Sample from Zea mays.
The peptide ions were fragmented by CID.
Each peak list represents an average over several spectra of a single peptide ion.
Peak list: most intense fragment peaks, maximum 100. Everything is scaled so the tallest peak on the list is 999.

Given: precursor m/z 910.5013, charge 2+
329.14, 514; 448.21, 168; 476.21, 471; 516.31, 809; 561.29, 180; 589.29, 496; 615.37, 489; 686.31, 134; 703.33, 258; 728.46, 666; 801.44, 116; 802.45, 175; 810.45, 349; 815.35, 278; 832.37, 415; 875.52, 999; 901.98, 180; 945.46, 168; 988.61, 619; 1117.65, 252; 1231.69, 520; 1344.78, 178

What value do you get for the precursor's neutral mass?
1818.988 Da, i.e. (m/z − 1.00728) × 2.

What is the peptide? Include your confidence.
AEQFLNELFLVEVLR
ID confidence: very high, 99%

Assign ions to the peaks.
  875.52 y7
  516.31 y4
  728.46 y6
  988.61 y8
  1231.69 y10
  329.14 b3
  589.29 b5
  615.37 y5
  476.21 b4
  832.37 b7
  810.45 y13++
  815.35 b7-NH3
  703.33 b6
  1117.65 y9
  561.29 a5
  901.98 prec-NH3++
  1344.78 y11
  945.46 b8
  448.21 a4
  686.31 b6-NH3
  801.44 y13-H2O++

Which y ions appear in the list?
y4, y5, y6, y7, y8, y9, y10, y11 and y13.